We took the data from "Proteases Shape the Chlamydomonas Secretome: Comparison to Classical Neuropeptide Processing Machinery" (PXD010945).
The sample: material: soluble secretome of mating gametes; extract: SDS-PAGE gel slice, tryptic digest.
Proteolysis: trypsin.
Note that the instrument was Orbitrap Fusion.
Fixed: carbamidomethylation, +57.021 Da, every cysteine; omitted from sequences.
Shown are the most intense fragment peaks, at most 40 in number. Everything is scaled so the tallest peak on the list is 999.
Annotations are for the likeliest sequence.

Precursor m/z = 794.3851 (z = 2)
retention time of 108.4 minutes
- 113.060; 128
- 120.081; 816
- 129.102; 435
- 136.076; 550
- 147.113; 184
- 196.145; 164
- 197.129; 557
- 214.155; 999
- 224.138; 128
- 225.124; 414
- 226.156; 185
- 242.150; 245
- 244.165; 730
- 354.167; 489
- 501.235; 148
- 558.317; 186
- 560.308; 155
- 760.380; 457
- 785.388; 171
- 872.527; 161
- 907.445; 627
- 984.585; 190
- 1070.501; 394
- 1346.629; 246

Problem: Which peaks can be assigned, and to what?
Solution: 147.113 y1, 244.165 y2, 558.317 y5, 760.380 y7, 907.445 y8, 1070.501 y9, 1346.629 y11, 242.150 b2, 129.102 y1-H2O, 226.156 y2-H2O, 224.138 b2-H2O, 225.124 b2-NH3, 354.167 b3-NH3, 501.235 b4-NH3, 214.155 a2, 785.388 prec-H2O++, 120.081 imm(F), 136.076 imm(Y)

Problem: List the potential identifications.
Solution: {"QIEFYFSDSNLPK": 0.99}